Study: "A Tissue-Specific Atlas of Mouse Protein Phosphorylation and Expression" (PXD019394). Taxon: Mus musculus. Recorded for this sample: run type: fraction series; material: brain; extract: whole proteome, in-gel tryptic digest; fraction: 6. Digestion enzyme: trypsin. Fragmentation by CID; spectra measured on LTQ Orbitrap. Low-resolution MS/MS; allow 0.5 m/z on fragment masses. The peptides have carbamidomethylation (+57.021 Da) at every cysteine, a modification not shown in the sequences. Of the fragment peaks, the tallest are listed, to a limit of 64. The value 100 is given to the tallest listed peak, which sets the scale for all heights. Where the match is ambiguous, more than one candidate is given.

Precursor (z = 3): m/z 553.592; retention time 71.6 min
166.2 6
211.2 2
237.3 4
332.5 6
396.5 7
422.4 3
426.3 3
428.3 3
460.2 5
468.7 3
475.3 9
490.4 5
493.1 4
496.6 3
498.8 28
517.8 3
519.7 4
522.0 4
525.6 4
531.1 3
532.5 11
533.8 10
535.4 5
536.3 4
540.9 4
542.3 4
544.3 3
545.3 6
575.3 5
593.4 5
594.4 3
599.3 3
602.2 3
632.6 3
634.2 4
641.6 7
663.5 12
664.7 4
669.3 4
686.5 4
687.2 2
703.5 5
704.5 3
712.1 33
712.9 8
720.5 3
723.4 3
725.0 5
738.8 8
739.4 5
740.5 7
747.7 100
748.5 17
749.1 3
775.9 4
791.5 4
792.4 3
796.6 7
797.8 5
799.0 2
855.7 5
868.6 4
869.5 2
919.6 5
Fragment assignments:
b13(2+)	747.7
b12(2+)	712.1
b6	663.5
b9(2+)	533.8
b13-H2O(2+)	738.8
y6	740.5
y1	166.2
b8	919.6
y5	593.4
y2	237.3
y7	868.6
b7	791.5
y6-NH3	723.4
y7 iso1	869.5
Best match: MAAEFIQQFNNQAF
Posterior probability: 90%
Elemental formula: C75H107N19O22S | Monoisotopic mass: 1657.7559 Da | Backbone bonds with an ion: 6 of 13 | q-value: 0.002 | Protein match: Vesicle-fusing ATPase (Nsf, P46460) | Cleavage: one end was not made by the enzyme | Order not fixed by the main ion series: M1-I6, N10-Q12